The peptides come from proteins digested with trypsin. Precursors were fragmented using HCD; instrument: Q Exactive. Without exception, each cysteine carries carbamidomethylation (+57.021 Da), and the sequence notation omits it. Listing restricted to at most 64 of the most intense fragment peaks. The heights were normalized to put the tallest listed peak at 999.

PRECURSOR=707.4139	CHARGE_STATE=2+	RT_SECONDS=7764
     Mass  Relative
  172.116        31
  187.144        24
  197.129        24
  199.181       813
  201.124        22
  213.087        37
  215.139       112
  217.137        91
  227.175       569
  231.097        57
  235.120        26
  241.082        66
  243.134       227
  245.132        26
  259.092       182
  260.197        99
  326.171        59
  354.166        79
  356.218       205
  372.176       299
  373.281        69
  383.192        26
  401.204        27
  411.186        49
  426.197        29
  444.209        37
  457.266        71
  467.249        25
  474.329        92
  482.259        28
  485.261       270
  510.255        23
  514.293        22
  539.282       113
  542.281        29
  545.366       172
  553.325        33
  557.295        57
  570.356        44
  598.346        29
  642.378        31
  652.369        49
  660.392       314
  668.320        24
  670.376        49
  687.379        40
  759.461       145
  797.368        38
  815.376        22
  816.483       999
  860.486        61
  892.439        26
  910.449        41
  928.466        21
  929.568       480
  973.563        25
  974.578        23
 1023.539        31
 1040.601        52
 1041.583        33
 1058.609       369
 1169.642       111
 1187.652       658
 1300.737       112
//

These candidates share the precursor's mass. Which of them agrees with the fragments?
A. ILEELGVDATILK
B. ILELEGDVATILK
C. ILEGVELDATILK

Candidate A.

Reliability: 0.99
Ion assignments:
y8+ 816.483
a2+ 199.181
y11+ 1187.652
b2+ 227.175
y9+ 929.568
y10+ 1058.609
y6+ 660.392
internal LEE 372.176
b4+ 485.261
internal LE 243.134
b3+ 356.218
internal EE 259.092
y5+ 545.366
y7+ 759.461
internal TI 215.139
y12+ 1300.737
y11-H2O+ 1169.642
y2+ 260.197
y4+ 474.329
internal LEE-H2O 354.166
a4+ 457.266
y3+ 373.281
internal EE-H2O 241.082
internal EE-CO 231.097
y10-H2O+ 1040.601
y10-NH3+ 1041.583
y6-H2O+ 642.378
b10-H2O+ 1023.539
b5+ 598.346
internal DATI 401.204
b4-H2O+ 467.249
internal TI-H2O 197.129
internal TI-CO 187.144